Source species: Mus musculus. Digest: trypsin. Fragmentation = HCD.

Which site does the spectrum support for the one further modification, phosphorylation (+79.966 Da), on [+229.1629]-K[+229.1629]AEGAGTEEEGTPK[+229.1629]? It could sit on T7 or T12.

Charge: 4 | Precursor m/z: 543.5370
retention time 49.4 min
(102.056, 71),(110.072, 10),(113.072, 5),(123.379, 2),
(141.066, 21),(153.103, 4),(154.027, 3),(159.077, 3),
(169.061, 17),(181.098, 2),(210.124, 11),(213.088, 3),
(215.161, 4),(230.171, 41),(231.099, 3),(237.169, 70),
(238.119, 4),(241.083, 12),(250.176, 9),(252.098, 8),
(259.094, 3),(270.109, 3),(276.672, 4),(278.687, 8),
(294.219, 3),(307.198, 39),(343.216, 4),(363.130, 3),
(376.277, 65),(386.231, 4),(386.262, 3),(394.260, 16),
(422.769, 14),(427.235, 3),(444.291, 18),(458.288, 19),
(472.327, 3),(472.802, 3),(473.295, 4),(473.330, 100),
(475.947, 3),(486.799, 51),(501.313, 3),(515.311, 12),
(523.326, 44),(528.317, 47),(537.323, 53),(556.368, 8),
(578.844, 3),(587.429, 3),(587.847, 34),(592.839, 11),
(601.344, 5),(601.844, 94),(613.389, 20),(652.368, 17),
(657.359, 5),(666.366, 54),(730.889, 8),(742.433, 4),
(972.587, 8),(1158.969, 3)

Localized to T12: [+229.1629]-K[+229.1629]AEGAGTEEEGT[+79.9663]PK[+229.1629]. b7^2+ at 537.323, b8^2+ at 601.844 and b9^2+ at 666.366 can be matched with the modification on T12, but not with it on T7.

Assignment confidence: high
Fragment matches: 473.330: y2; 601.844: b8^2+; 102.056: E immonium; 237.169: y2^2+; 376.277: y1; 666.366: b9^2+; 537.323: b7^2+; 486.799: b6^2+; 528.317: b7-H2O^2+; 230.171: tag ion; 307.198: y4-H3PO4^2+; 141.066: GT-H2O internal; 613.389: y4-H3PO4; 458.288: b5^2+; 394.260: b3^2+; 422.769: b4^2+; 241.083: EE-H2O internal; 592.839: b8-H2O^2+; 556.368: y3-H3PO4; 730.889: b10^2+; 278.687: y3-H3PO4^2+; 972.587: b6; 657.359: b9-H2O^2+; 742.433: y5-H3PO4; 587.429: b1; 259.094: EE internal; 231.099: TE internal; 213.088: TE-H2O internal; 159.077: GT internal; 294.219: b1^2+